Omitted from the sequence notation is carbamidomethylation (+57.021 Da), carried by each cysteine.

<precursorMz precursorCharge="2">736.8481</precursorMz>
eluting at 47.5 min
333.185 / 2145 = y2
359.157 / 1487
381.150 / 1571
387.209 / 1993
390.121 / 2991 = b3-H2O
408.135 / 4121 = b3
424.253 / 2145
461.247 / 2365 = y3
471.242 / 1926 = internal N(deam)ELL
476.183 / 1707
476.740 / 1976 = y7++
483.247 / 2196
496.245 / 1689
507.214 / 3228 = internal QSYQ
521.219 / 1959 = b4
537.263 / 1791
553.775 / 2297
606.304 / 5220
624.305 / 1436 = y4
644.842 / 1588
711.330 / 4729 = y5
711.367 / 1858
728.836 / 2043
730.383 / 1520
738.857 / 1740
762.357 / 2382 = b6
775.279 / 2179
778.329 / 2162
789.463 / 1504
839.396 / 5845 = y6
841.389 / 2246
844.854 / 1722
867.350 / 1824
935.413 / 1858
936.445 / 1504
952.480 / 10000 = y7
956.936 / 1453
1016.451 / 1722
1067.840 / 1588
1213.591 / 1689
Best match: YN(deam)ELLQSYQWK [0.98]
Mass error: -11.3 ppm
Bond coverage: 7 of 10
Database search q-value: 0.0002
Order not fixed by the main ion series: Y1-E3, W10-K11

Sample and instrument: Recorded for this sample: organism: Macaca fascicularis; material: sperm. For digestion, trypsin was used. Instrument = timsTOF Pro.